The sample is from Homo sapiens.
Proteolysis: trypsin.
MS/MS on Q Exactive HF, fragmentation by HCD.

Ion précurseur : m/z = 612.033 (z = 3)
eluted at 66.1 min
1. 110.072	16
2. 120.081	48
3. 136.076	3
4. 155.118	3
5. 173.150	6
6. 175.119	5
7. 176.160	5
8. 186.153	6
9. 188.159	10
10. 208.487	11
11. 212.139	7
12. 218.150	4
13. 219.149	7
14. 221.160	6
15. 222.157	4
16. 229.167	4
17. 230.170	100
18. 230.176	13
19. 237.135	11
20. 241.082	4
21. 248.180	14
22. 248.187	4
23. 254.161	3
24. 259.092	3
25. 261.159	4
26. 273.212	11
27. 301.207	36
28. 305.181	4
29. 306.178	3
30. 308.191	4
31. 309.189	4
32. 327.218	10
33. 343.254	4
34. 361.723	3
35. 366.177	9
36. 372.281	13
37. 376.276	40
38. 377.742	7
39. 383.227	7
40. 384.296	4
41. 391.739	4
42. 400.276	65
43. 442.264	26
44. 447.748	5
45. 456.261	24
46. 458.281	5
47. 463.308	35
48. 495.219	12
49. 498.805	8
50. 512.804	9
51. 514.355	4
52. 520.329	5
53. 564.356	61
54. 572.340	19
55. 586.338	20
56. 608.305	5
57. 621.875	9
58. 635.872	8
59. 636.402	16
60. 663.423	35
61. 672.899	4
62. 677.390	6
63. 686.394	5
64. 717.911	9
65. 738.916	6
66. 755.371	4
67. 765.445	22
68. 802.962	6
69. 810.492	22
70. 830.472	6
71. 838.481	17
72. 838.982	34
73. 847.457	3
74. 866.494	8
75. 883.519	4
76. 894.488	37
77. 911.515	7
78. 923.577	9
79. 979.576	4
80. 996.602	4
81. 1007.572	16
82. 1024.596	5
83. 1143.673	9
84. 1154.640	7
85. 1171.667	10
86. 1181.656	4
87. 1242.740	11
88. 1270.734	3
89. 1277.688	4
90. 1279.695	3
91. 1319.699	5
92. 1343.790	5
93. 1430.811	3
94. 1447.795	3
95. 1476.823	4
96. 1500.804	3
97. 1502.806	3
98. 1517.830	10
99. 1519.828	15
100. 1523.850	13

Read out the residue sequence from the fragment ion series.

For precursor m/z 612.033 and charge 3+: neutral mass 1833.077 Da.

The y-ion series, read from the C-terminus, with a start of 19.018 (water plus a proton):
y1 376.276: +357.258 = K(+229.16)
y2 463.308: +87.032 = S
y3 564.356: +101.048 = T
y4 663.423: +99.067 = V
y5 810.492: +147.069 = F
y6 923.577: +113.085 = L/I
y8 1181.656: +258.079 = maybe E + E
Spacing between the final y ion and MH+: 652.43 = a gap, left open

b series, N-terminal residue first, counted from a proton (1.007):
b1 301.207: +300.200 = A with the terminal +229.16
b2 400.276: +99.069 = V
b? 911.515: +511.239 = a gap, left open
b? 1024.596: +113.081 = L/I
b? 1171.667: +147.071 = F
b? 1270.734: +99.067 = V
Going from the last b ion to the whole peptide (MH+ minus water): 545.34 = a gap, left open

b 400.276 plus y 1181.656 differs from the neutral mass plus two protons by 253.16 = possibly P + R (order not shown)

Partial sequence: (tmt)-AV[gap 253.16][gap 258.079]LFVTSK(tmt). L is written for L/I.

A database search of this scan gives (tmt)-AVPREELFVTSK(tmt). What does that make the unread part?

- PR: calculated 253.154, observed 253.16
- EE: calculated 258.085, observed 258.079
Whole peptide: calculated 1833.077 Da, measured 1833.077.

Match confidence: secure
What each peak is:
mz,ion
120.081,F immonium
230.170,cleaved tag
241.082,internal EE-18
254.161,internal PR
259.092,internal EE
261.159,internal LF
273.212,a1
301.207,b1
327.218,b4^2
372.281,a2
376.276,y1
383.227,b5-17^2
391.739,b5^2
400.276,b2
447.748,b6-17^2
456.261,b6^2
463.308,y2
512.804,b7^2
564.356,y3
586.338,b8^2
635.872,b9^2
636.402,b4-17
663.423,y4
677.390,b10-18^2
686.394,b10^2
717.911,y10^2
765.445,b5-17
810.492,y5
883.519,a6
894.488,b6-17
911.515,b6
923.577,y6
996.602,a7
1007.572,b7-17
1024.596,b7
1143.673,a8
1154.640,b8-17
1171.667,b8
1181.656,y8
1242.740,a9
1270.734,b9